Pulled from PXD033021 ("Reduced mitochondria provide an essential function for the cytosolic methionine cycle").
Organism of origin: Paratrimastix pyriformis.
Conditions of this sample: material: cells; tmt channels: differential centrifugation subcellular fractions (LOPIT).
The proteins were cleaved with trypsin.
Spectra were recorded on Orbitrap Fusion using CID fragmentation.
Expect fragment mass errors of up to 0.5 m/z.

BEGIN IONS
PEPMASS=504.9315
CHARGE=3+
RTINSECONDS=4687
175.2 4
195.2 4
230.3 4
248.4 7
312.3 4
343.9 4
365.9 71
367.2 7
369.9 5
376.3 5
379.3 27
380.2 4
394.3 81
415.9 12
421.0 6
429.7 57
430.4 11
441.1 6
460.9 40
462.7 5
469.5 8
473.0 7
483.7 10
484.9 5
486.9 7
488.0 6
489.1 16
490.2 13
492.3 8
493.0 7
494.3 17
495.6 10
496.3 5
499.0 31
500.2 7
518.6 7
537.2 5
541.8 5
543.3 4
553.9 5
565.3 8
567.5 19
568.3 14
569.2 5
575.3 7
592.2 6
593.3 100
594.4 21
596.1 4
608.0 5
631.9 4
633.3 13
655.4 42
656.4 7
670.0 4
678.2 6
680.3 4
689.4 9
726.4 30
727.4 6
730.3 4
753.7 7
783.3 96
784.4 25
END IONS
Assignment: (tmt)-TYVHGAFEFGR (99%)
Chemical formula: C68[13C]4H102N17[15N]O18
Intensity explained: 69%
Cleavages seen: 7 of 10
Source protein: dolichyl-P-Man:Man5GlcNAc2-PP-dolichol alpha-1,3-mannosyltransferase (PAPYR_257, A0ABQ8UV98)
Position in protein: 250-260
Neutral mass: 1511.773 Da
Order not shown by the fragments: T1-Y2, F7-E8, F9-G10
Interpreted peaks: y1 at 175.2; y3 at 379.3; y5 at 655.4; y6 at 726.4; y7 at 783.3; y8++ at 460.9; b2 at 494.3; b3 at 593.3; b4++ at 365.9; b5++ at 394.3; b6++ at 429.7; b8++ at 568.3; b3-H2O at 575.3; a3 at 565.3; precursor-H2O+++ at 499.0; y3 isotope at 380.2; b3 isotope at 594.4; y5 isotope at 656.4; y6 isotope at 727.4; y7 isotope at 784.4